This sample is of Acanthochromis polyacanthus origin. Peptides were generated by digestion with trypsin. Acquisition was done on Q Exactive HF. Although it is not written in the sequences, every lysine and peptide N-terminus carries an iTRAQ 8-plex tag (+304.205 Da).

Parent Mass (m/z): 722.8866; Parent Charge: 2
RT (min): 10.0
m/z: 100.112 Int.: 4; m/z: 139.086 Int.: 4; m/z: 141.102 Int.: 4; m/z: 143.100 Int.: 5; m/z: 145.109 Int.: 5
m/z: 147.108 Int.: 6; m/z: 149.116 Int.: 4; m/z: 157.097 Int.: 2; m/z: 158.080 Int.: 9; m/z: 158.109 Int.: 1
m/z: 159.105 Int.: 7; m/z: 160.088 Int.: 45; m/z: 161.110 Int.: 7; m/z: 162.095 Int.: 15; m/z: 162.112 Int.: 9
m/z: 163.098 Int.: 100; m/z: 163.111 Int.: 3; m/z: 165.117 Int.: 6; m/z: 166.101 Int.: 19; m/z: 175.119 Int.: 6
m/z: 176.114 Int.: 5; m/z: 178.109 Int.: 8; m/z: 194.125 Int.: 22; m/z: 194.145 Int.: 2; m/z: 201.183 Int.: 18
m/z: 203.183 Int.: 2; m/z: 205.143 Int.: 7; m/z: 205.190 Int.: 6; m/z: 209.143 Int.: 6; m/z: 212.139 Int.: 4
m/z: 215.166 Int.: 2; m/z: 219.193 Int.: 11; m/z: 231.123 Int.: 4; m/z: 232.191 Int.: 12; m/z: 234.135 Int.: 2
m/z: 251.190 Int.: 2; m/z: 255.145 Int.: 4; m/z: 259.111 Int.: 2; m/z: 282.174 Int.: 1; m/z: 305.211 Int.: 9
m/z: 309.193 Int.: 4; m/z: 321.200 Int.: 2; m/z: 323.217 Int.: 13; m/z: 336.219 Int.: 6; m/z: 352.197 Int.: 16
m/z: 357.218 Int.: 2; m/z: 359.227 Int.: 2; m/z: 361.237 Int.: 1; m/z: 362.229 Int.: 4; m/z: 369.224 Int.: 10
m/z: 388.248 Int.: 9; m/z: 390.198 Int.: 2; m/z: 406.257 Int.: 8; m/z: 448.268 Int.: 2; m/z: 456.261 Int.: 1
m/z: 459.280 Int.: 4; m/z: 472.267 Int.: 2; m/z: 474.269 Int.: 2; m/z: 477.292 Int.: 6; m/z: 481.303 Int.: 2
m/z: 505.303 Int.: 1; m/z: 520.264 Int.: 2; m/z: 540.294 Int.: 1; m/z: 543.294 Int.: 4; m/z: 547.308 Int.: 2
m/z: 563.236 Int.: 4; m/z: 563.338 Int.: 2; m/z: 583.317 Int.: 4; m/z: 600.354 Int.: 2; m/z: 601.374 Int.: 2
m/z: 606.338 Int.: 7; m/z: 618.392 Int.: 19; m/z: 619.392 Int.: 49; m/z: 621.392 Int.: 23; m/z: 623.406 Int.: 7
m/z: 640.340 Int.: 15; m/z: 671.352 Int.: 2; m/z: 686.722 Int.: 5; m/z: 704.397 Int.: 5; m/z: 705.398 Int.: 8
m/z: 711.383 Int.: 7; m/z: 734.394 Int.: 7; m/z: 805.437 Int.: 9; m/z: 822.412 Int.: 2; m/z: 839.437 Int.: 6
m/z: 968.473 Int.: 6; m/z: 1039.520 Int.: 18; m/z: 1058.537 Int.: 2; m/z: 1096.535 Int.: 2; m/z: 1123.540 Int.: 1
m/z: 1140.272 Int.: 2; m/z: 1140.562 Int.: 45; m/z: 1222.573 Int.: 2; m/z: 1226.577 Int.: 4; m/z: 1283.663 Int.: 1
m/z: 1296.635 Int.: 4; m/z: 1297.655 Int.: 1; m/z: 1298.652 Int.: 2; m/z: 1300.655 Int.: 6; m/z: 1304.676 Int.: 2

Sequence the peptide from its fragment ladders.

The precursor's neutral mass is 1443.759 Da, given m/z 722.8866 and charge 2+.

y series, reading in from the C-terminus, initial value water plus a proton (19.018):
y1 175.119: +156.101 = R
y3 369.224: +194.105 = a gap consistent with P + P
y4 456.261: +87.037 = S
y5 543.294: +87.033 = S
y6 640.340: +97.046 = P
y7 711.383: +71.043 = A
y8 839.437: +128.054 = Q
y9 968.473: +129.036 = E
y10 1039.520: +71.047 = A
MH+ minus the last y ion: 405.25 = T with the terminal +304.21

b ladder, starting at 1.007 for a proton, read from the N-terminus:
b1 406.257: +405.250 = T with the terminal +304.21
b2 477.292: +71.035 = A
b3 606.338: +129.046 = E
b4 734.394: +128.056 = Q
b5 805.437: +71.043 = A

These singly charged ions give only part of the sequence: TAEQAPSS[194.105 Da]R.

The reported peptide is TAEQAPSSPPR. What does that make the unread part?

PP weighs 194.106, for the gap of 194.105.
Calculated mass 1443.762 Da; observed 1443.759 Da.

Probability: 99%
Annotated peaks: 175.119 = y1; 369.224 = y3; 456.261 = y4; 543.294 = y5; 640.340 = y6; 711.383 = y7; 839.437 = y8; 968.473 = y9; 1039.520 = y10; 520.264 = y10++; 406.257 = b1; 477.292 = b2; 606.338 = b3; 734.394 = b4; 805.437 = b5; 255.145 = y2-NH3; 352.197 = y3-NH3; 822.412 = y8-NH3; 459.280 = b2-H2O; 1058.537 = b8-H2O; 305.211 = tag ion